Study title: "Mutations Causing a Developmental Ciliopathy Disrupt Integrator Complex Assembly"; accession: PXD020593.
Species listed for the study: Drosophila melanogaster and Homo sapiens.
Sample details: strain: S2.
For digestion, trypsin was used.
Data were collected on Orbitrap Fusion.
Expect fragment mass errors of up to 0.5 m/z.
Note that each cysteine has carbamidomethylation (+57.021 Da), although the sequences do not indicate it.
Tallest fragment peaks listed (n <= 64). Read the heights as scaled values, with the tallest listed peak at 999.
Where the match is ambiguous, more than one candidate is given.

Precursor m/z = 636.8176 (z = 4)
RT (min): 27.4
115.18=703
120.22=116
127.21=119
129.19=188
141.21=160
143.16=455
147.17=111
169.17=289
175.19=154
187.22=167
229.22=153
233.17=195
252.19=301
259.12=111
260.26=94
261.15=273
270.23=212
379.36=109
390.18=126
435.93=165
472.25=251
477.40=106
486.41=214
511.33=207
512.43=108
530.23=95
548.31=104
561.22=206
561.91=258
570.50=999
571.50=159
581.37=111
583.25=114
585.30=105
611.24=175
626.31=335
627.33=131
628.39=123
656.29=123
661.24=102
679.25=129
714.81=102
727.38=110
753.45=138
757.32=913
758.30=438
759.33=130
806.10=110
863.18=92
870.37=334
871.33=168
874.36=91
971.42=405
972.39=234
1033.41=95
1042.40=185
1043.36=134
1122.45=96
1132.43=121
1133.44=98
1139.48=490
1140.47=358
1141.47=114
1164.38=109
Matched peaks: {"147.17": "y1+ +K", "511.33": "y4+ +NHL", "626.31": "y5+ +D", "757.32": "y6+ +M", "379.36": "y6++", "870.37": "y7+ +I", "971.42": "y8+ +T", "486.41": "y8++", "1042.40": "y9+ +A", "1139.48": "y10+ +P", "570.50": "y10++", "806.10": "y14++", "143.16": "b2+ +AA", "679.25": "b6+", "661.24": "b6-H2O+", "115.18": "a2+", "627.33": "y5+ isotope", "758.30": "y6+ isotope", "871.33": "y7+ isotope", "972.39": "y8+ isotope", "1043.36": "y9+ isotope", "1140.47": "y10+ isotope"}
Peptide call: AAMEEFAAIKDEVPATIMDNHLK
Conf.: firm
Modified residues: none; Theoretical neutral mass: 2543.2400 Da; Share of listed intensity explained: 54%; Bonds covered: 11 of 22; From protein: Brahma associated protein 155 kDa (mor, Q9VF03); Protein's organism: Drosophila melanogaster; Neutral mass: 2543.241 Da